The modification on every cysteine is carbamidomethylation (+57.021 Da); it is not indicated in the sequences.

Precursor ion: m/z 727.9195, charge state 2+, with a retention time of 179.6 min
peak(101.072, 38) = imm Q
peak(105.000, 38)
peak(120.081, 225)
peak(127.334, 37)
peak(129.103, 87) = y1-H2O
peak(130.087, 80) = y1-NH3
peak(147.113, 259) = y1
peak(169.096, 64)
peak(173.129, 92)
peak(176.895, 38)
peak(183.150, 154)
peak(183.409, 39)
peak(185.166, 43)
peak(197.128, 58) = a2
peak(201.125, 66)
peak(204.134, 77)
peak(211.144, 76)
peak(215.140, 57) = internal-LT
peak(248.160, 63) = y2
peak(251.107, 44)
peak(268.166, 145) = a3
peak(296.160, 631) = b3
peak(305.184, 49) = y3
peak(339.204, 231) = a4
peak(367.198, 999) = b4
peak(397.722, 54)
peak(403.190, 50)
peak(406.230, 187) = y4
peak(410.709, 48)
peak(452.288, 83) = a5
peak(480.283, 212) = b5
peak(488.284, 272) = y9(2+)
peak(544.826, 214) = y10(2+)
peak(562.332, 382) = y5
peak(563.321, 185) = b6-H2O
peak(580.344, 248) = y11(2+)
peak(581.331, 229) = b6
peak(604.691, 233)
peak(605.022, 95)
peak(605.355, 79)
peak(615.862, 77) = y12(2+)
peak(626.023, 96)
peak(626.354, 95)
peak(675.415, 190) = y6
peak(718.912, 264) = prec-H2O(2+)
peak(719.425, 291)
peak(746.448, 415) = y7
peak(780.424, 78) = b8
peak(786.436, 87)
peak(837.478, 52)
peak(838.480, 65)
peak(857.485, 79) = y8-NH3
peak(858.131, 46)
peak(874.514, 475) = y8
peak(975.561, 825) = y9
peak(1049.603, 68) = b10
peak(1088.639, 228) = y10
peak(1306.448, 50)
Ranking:
  [-17.0265]-QLAALTQAIRTGTK (confidence 99%)
Formula: C63H111N19O20
Calculated mass: 1453.8253 Da
Explained intensity: 76%
Bond coverage: 12 of 13
Protein's organism: Homo sapiens
Observed mass: 1453.824 Da
Order not fixed by the main ion series: Q1-L2

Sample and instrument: Sample from Homo sapiens. Protease for the digest: trypsin. Precursor fragmentation: HCD.